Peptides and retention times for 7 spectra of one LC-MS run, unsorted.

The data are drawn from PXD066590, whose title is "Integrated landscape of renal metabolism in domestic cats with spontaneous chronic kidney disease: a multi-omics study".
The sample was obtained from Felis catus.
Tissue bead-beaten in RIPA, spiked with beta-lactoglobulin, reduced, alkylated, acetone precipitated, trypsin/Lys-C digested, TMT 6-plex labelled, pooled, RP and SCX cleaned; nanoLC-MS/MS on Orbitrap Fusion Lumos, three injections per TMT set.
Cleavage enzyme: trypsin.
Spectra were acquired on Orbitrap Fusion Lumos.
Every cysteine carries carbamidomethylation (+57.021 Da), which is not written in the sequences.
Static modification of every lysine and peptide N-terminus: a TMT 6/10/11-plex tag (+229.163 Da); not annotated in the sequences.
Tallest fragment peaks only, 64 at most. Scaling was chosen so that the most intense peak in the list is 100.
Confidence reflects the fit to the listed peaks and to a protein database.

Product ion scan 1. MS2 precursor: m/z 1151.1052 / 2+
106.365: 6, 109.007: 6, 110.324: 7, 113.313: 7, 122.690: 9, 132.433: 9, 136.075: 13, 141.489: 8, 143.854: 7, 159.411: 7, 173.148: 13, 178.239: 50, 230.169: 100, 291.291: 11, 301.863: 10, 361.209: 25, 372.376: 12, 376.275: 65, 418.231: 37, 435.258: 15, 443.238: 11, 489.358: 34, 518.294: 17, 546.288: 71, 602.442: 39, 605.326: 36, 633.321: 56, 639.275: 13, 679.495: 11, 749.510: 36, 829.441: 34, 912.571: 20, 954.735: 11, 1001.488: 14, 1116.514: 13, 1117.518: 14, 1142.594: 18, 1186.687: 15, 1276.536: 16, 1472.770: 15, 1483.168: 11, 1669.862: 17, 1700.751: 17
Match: MGQSPVGDDCLYFLLK (confidence 99%)
Identified fragments:
106.365: 6 (unknown), 109.007: 6 (unknown), 110.324: 7 (unknown), 113.313: 7 (unknown), 122.690: 9 (unknown), 132.433: 9 (unknown), 136.075: 13 (Y immonium), 141.489: 8 (unknown), 143.854: 7 (unknown), 159.411: 7 (unknown), 173.148: 13 (unknown), 178.239: 50 (unknown), 230.169: 100 (tag ion), 291.291: 11 (unknown), 301.863: 10 (unknown), 361.209: 25 (b1+), 372.376: 12 (unknown), 376.275: 65 (y1+), 418.231: 37 (b2+), 435.258: 15 (unknown), 443.238: 11 (unknown), 489.358: 34 (y2+), 518.294: 17 (a3+), 546.288: 71 (b3+), 602.442: 39 (y3+), 605.326: 36 (a4+), 633.321: 56 (b4+), 639.275: 13 (unknown), 679.495: 11 (unknown), 749.510: 36 (y4+), 829.441: 34 (b6+), 912.571: 20 (y5+), 954.735: 11 (unknown), 1001.488: 14 (b8+), 1116.514: 13 (b9+), 1117.518: 14 (b9+ isotope), 1142.594: 18 (prec-NH3++), 1186.687: 15 (unknown), 1276.536: 16 (b10+), 1472.770: 15 (y10+), 1483.168: 11 (unknown), 1669.862: 17 (unknown), 1700.751: 17 (unknown)
Retention time: 151.9 min

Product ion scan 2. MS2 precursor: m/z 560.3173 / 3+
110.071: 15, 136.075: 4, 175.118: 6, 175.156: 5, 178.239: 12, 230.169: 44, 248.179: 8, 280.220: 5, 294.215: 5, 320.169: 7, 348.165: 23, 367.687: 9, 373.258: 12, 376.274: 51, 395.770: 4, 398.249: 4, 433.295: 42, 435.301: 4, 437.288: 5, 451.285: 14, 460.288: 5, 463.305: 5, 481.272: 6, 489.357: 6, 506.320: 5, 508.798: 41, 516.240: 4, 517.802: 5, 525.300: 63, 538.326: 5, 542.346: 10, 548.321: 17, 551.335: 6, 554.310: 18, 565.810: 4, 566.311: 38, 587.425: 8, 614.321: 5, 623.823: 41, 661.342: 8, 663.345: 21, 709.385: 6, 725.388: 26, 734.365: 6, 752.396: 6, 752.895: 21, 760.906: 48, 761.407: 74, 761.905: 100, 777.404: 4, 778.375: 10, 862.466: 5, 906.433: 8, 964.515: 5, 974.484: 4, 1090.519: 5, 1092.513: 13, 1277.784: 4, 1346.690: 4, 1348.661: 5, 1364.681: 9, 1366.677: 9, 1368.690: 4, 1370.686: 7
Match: KWQDDDGK (confidence 99%)
Identified fragments:
110.071: 15 (unknown), 136.075: 4 (unknown), 175.118: 6 (unknown), 175.156: 5 (unknown), 178.239: 12 (unknown), 230.169: 44 (tag ion), 248.179: 8 (unknown), 280.220: 5 (unknown), 294.215: 5 (b1++), 320.169: 7 (unknown), 348.165: 23 (unknown), 367.687: 9 (unknown), 373.258: 12 (unknown), 376.274: 51 (y1+), 395.770: 4 (unknown), 398.249: 4 (unknown), 433.295: 42 (y2+), 435.301: 4 (unknown), 437.288: 5 (unknown), 451.285: 14 (b3++), 460.288: 5 (unknown), 463.305: 5 (unknown), 481.272: 6 (unknown), 489.357: 6 (unknown), 506.320: 5 (unknown), 508.798: 41 (b4++), 516.240: 4 (unknown), 517.802: 5 (unknown), 525.300: 63 (unknown), 538.326: 5 (unknown), 542.346: 10 (unknown), 548.321: 17 (y3+), 551.335: 6 (unknown), 554.310: 18 (prec-H2O+++), 565.810: 4 (unknown), 566.311: 38 (b5++), 587.425: 8 (b1+), 614.321: 5 (unknown), 623.823: 41 (b6++), 661.342: 8 (unknown), 663.345: 21 (y4+), 709.385: 6 (unknown), 725.388: 26 (unknown), 734.365: 6 (unknown), 752.396: 6 (unknown), 752.895: 21 (unknown), 760.906: 48 (unknown), 761.407: 74 (unknown), 761.905: 100 (unknown), 777.404: 4 (unknown), 778.375: 10 (y5+), 862.466: 5 (unknown), 906.433: 8 (y6+), 964.515: 5 (unknown), 974.484: 4 (unknown), 1090.519: 5 (unknown), 1092.513: 13 (y7+), 1277.784: 4 (unknown), 1346.690: 4 (unknown), 1348.661: 5 (unknown), 1364.681: 9 (unknown), 1366.677: 9 (unknown), 1368.690: 4 (unknown), 1370.686: 7 (unknown)
Retention time: 31.0 min

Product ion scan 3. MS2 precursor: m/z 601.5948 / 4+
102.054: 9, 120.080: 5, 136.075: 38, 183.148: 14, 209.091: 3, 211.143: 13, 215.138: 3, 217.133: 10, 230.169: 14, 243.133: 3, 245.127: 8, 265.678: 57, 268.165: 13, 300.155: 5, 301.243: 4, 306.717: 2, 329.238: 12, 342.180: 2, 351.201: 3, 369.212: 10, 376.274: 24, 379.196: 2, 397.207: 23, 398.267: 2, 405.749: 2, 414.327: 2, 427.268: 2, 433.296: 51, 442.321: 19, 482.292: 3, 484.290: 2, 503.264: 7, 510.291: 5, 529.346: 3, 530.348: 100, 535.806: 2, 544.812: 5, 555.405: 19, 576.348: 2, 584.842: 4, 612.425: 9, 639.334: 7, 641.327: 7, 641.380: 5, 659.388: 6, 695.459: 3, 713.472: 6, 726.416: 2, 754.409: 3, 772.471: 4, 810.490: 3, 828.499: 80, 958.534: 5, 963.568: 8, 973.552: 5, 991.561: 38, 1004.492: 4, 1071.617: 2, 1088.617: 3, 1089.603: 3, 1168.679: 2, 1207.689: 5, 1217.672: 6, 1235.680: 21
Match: VILGTDYPFPLGELEPGK (confidence 99%)
Identified fragments:
102.054: 9 (E immonium), 120.080: 5 (F immonium), 136.075: 38 (Y immonium), 183.148: 14 (PL-CO internal), 209.091: 3 (unknown), 211.143: 13 (PL internal), 215.138: 3 (EL-CO internal), 217.133: 10 (PF-CO internal), 230.169: 14 (tag ion), 243.133: 3 (EL internal), 245.127: 8 (PF internal), 265.678: 57 (y3++), 268.165: 13 (PLG internal), 300.155: 5 (LGE internal), 301.243: 4 (a1+), 306.717: 2 (unknown), 329.238: 12 (b1+), 342.180: 2 (PFP internal), 351.201: 3 (unknown), 369.212: 10 (unknown), 376.274: 24 (y1+), 379.196: 2 (unknown), 397.207: 23 (PLGE internal), 398.267: 2 (unknown), 405.749: 2 (unknown), 414.327: 2 (a2+), 427.268: 2 (unknown), 433.296: 51 (y2+), 442.321: 19 (b2+), 482.292: 3 (unknown), 484.290: 2 (unknown), 503.264: 7 (unknown), 510.291: 5 (PLGEL internal), 529.346: 3 (unknown), 530.348: 100 (y3+), 535.806: 2 (unknown), 544.812: 5 (unknown), 555.405: 19 (b3+), 576.348: 2 (unknown), 584.842: 4 (y9++), 612.425: 9 (b4+), 639.334: 7 (PLGELE internal), 641.327: 7 (PFPLGE internal), 641.380: 5 (y4-H2O+), 659.388: 6 (y4+), 695.459: 3 (b5-H2O+), 713.472: 6 (b5+), 726.416: 2 (unknown), 754.409: 3 (unknown), 772.471: 4 (y5+), 810.490: 3 (b6-H2O+), 828.499: 80 (b6+), 958.534: 5 (y7+), 963.568: 8 (a7+), 973.552: 5 (b7-H2O+), 991.561: 38 (b7+), 1004.492: 4 (unknown), 1071.617: 2 (y8+), 1088.617: 3 (b8+), 1089.603: 3 (b8+ isotope), 1168.679: 2 (y9+), 1207.689: 5 (a9+), 1217.672: 6 (b9-H2O+), 1235.680: 21 (b9+)
Retention time: 155.9 min

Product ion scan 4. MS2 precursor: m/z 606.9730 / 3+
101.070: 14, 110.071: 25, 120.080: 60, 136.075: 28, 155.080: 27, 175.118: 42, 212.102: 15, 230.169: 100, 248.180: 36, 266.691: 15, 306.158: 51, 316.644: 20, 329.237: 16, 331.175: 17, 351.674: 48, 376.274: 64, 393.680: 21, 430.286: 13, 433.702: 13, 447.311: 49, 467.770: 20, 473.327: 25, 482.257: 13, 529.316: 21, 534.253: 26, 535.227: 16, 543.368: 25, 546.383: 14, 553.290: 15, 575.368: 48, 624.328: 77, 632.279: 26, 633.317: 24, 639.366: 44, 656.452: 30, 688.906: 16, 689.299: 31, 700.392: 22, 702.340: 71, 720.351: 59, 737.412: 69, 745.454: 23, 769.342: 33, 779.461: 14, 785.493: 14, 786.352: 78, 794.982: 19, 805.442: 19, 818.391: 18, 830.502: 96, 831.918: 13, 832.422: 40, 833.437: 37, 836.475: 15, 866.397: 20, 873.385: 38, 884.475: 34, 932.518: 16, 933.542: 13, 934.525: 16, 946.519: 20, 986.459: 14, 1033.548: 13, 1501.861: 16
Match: GSCVSLLSPGPGGDMR (confidence 99%)
Identified fragments:
101.070: 14 (unknown), 110.071: 25 (unknown), 120.080: 60 (unknown), 136.075: 28 (unknown), 155.080: 27 (unknown), 175.118: 42 (y1+), 212.102: 15 (GPG internal), 230.169: 100 (tag ion), 248.180: 36 (unknown), 266.691: 15 (unknown), 306.158: 51 (y2+), 316.644: 20 (y6++), 329.237: 16 (unknown), 331.175: 17 (unknown), 351.674: 48 (unknown), 376.274: 64 (unknown), 393.680: 21 (y8++), 430.286: 13 (unknown), 433.702: 13 (unknown), 447.311: 49 (unknown), 467.770: 20 (unknown), 473.327: 25 (unknown), 482.257: 13 (unknown), 529.316: 21 (unknown), 534.253: 26 (b3+), 535.227: 16 (y5+), 543.368: 25 (unknown), 546.383: 14 (unknown), 553.290: 15 (unknown), 575.368: 48 (unknown), 624.328: 77 (unknown), 632.279: 26 (y6+), 633.317: 24 (b4+), 639.366: 44 (unknown), 656.452: 30 (unknown), 688.906: 16 (unknown), 689.299: 31 (y7+), 700.392: 22 (unknown), 702.340: 71 (b5-H2O+), 720.351: 59 (b5+), 737.412: 69 (unknown), 745.454: 23 (unknown), 769.342: 33 (unknown), 779.461: 14 (unknown), 785.493: 14 (unknown), 786.352: 78 (y8+), 794.982: 19 (unknown), 805.442: 19 (a6+), 818.391: 18 (unknown), 830.502: 96 (unknown), 831.918: 13 (unknown), 832.422: 40 (unknown), 833.437: 37 (b6+), 836.475: 15 (unknown), 866.397: 20 (unknown), 873.385: 38 (y9+), 884.475: 34 (unknown), 932.518: 16 (unknown), 933.542: 13 (unknown), 934.525: 16 (unknown), 946.519: 20 (b7+), 986.459: 14 (y10+), 1033.548: 13 (b8+), 1501.861: 16 (unknown)
Retention time: 90.1 min

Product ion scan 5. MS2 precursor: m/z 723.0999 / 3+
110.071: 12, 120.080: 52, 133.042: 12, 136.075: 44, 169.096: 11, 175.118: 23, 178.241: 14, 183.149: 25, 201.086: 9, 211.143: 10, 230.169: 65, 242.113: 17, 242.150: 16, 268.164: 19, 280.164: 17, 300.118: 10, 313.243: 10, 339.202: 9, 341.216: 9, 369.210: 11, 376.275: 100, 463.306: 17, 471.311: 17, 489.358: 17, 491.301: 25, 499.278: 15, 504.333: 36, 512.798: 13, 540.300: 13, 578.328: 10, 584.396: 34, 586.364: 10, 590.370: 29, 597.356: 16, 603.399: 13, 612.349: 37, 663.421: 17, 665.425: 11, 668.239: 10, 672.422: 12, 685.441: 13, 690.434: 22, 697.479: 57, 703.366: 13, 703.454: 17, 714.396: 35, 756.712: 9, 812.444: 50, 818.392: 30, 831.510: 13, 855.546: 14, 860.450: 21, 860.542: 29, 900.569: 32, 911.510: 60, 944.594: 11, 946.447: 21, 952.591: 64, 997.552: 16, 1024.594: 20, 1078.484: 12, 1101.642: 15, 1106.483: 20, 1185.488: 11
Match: NGPVSAGVIQALQLVDK (confidence 99%)
Identified fragments:
110.071: 12 (unknown), 120.080: 52 (unknown), 133.042: 12 (unknown), 136.075: 44 (unknown), 169.096: 11 (unknown), 175.118: 23 (unknown), 178.241: 14 (unknown), 183.149: 25 (unknown), 201.086: 9 (unknown), 211.143: 10 (unknown), 230.169: 65 (tag ion), 242.113: 17 (unknown), 242.150: 16 (unknown), 268.164: 19 (unknown), 280.164: 17 (unknown), 300.118: 10 (unknown), 313.243: 10 (unknown), 339.202: 9 (unknown), 341.216: 9 (VIQ internal), 369.210: 11 (unknown), 376.275: 100 (y1+), 463.306: 17 (unknown), 471.311: 17 (unknown), 489.358: 17 (unknown), 491.301: 25 (y2+), 499.278: 15 (unknown), 504.333: 36 (unknown), 512.798: 13 (unknown), 540.300: 13 (unknown), 578.328: 10 (unknown), 584.396: 34 (unknown), 586.364: 10 (unknown), 590.370: 29 (y3+), 597.356: 16 (b4+), 603.399: 13 (unknown), 612.349: 37 (unknown), 663.421: 17 (unknown), 665.425: 11 (unknown), 668.239: 10 (unknown), 672.422: 12 (unknown), 685.441: 13 (y4-H2O+), 690.434: 22 (unknown), 697.479: 57 (unknown), 703.366: 13 (unknown), 703.454: 17 (y4+), 714.396: 35 (unknown), 756.712: 9 (unknown), 812.444: 50 (b7+), 818.392: 30 (unknown), 831.510: 13 (y5+), 855.546: 14 (unknown), 860.450: 21 (unknown), 860.542: 29 (unknown), 900.569: 32 (unknown), 911.510: 60 (b8+), 944.594: 11 (y6+), 946.447: 21 (unknown), 952.591: 64 (unknown), 997.552: 16 (unknown), 1024.594: 20 (b9+), 1078.484: 12 (unknown), 1101.642: 15 (unknown), 1106.483: 20 (unknown), 1185.488: 11 (unknown)
Retention time: 150.0 min

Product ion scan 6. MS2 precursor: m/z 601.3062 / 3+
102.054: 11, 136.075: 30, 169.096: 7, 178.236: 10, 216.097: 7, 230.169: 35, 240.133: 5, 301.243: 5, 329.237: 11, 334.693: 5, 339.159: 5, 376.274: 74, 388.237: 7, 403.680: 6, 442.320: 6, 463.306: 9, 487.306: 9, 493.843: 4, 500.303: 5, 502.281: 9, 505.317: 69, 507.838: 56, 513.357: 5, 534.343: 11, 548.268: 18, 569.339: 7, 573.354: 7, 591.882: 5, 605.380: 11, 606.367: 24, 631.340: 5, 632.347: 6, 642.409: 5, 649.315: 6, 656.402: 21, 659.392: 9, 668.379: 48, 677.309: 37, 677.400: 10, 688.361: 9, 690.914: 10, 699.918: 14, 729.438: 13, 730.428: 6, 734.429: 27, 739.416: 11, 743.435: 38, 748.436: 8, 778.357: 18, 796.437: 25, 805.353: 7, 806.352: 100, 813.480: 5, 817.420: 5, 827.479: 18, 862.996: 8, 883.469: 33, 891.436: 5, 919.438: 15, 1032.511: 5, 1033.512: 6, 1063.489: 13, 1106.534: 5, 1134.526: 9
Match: GTCEEISGAYEK (confidence 99%)
Identified fragments:
102.054: 11 (E immonium), 136.075: 30 (Y immonium), 169.096: 7 (unknown), 178.236: 10 (unknown), 216.097: 7 (SGA internal), 230.169: 35 (tag ion), 240.133: 5 (unknown), 301.243: 5 (unknown), 329.237: 11 (unknown), 334.693: 5 (y3++), 339.159: 5 (unknown), 376.274: 74 (y1+), 388.237: 7 (b2+), 403.680: 6 (unknown), 442.320: 6 (unknown), 463.306: 9 (unknown), 487.306: 9 (y2-H2O+), 493.843: 4 (unknown), 500.303: 5 (unknown), 502.281: 9 (unknown), 505.317: 69 (y2+), 507.838: 56 (unknown), 513.357: 5 (unknown), 534.343: 11 (unknown), 548.268: 18 (b3+), 569.339: 7 (unknown), 573.354: 7 (unknown), 591.882: 5 (unknown), 605.380: 11 (unknown), 606.367: 24 (unknown), 631.340: 5 (unknown), 632.347: 6 (unknown), 642.409: 5 (unknown), 649.315: 6 (a4+), 656.402: 21 (unknown), 659.392: 9 (unknown), 668.379: 48 (y3+), 677.309: 37 (b4+), 677.400: 10 (unknown), 688.361: 9 (unknown), 690.914: 10 (unknown), 699.918: 14 (unknown), 729.438: 13 (unknown), 730.428: 6 (unknown), 734.429: 27 (unknown), 739.416: 11 (y4+), 743.435: 38 (unknown), 748.436: 8 (unknown), 778.357: 18 (a5+), 796.437: 25 (y5+), 805.353: 7 (unknown), 806.352: 100 (b5+), 813.480: 5 (unknown), 817.420: 5 (unknown), 827.479: 18 (unknown), 862.996: 8 (unknown), 883.469: 33 (y6+), 891.436: 5 (a6+), 919.438: 15 (b6+), 1032.511: 5 (unknown), 1033.512: 6 (unknown), 1063.489: 13 (b8+), 1106.534: 5 (a9+), 1134.526: 9 (b9+)
Retention time: 48.3 min

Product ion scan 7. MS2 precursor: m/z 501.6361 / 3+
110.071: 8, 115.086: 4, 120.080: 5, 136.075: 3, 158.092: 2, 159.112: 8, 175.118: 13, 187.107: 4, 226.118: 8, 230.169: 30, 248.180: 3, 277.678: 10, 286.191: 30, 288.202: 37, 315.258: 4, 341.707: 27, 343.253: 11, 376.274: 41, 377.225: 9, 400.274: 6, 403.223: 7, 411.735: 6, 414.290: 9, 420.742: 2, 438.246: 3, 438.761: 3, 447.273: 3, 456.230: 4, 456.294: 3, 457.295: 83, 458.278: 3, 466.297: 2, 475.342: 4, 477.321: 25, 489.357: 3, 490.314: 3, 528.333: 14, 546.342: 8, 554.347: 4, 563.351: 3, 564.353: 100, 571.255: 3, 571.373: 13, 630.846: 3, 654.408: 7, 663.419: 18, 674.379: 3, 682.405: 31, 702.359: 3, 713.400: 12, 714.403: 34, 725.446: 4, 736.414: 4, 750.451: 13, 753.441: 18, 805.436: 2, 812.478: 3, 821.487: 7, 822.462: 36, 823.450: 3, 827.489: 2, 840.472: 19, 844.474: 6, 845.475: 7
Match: LGGPQASVSTK (confidence 99%)
Identified fragments:
110.071: 8 (unknown), 115.086: 4 (unknown), 120.080: 5 (unknown), 136.075: 3 (unknown), 158.092: 2 (unknown), 159.112: 8 (SV-CO internal), 175.118: 13 (unknown), 187.107: 4 (SV internal), 226.118: 8 (PQ internal), 230.169: 30 (tag ion), 248.180: 3 (unknown), 277.678: 10 (unknown), 286.191: 30 (unknown), 288.202: 37 (unknown), 315.258: 4 (a1+), 341.707: 27 (unknown), 343.253: 11 (b1+), 376.274: 41 (y1+), 377.225: 9 (unknown), 400.274: 6 (b2+), 403.223: 7 (unknown), 411.735: 6 (unknown), 414.290: 9 (unknown), 420.742: 2 (unknown), 438.246: 3 (unknown), 438.761: 3 (unknown), 447.273: 3 (unknown), 456.230: 4 (unknown), 456.294: 3 (unknown), 457.295: 83 (b3+), 458.278: 3 (unknown), 466.297: 2 (unknown), 475.342: 4 (unknown), 477.321: 25 (y2+), 489.357: 3 (unknown), 490.314: 3 (unknown), 528.333: 14 (unknown), 546.342: 8 (y3-H2O+), 554.347: 4 (b4+), 563.351: 3 (unknown), 564.353: 100 (y3+), 571.255: 3 (unknown), 571.373: 13 (unknown), 630.846: 3 (unknown), 654.408: 7 (a5+), 663.419: 18 (y4+), 674.379: 3 (unknown), 682.405: 31 (b5+), 702.359: 3 (unknown), 713.400: 12 (unknown), 714.403: 34 (unknown), 725.446: 4 (a6+), 736.414: 4 (b6-NH3+), 750.451: 13 (y5+), 753.441: 18 (b6+), 805.436: 2 (unknown), 812.478: 3 (a7+), 821.487: 7 (y6+), 822.462: 36 (b7-H2O+), 823.450: 3 (b7-NH3+), 827.489: 2 (unknown), 840.472: 19 (b7+), 844.474: 6 (unknown), 845.475: 7 (unknown)
Retention time: 42.0 min